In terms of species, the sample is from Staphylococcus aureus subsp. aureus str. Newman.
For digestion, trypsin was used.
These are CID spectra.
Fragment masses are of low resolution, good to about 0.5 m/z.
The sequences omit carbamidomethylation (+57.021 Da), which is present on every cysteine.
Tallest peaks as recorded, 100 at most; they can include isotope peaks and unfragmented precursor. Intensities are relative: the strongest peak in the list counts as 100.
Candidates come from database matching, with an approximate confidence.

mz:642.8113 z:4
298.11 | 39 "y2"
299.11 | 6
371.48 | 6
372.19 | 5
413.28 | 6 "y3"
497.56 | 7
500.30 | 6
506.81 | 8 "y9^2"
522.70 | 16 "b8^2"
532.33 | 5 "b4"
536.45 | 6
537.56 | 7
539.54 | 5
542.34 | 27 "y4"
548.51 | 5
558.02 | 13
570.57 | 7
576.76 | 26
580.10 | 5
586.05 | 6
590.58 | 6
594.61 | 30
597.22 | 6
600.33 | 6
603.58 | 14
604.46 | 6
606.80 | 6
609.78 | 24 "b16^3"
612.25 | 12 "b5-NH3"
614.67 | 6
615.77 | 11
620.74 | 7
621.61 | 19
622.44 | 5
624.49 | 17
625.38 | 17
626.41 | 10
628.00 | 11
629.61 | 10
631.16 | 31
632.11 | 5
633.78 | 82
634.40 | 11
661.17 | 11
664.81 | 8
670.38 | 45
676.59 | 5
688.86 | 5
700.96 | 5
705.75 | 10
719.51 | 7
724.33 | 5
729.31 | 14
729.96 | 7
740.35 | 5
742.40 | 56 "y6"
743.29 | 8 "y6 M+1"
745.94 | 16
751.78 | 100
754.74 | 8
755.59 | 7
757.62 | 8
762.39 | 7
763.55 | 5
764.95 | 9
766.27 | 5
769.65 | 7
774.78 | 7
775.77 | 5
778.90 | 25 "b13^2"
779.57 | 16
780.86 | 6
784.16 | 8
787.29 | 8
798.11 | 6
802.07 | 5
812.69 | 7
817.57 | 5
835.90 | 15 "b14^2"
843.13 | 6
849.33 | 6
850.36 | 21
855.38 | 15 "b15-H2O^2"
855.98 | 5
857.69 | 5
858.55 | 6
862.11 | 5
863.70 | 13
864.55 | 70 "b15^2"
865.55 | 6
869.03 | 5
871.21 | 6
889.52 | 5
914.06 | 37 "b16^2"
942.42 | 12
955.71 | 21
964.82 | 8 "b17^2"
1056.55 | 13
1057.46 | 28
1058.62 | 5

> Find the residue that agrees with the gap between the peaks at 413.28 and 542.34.
For a gap of 129.06, the match is glutamate (E), with residue mass 129.04.

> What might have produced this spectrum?
SYDR(+10)PYDHLENGVNGVTVEDIR(+10)
Reliability: firm
Next best: n/a

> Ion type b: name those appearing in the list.
b4, b8, b13, b14, b15, b16 and b17.

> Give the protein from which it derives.
D-alanine aminotransferase (dat, P63511), residues 118 to 139.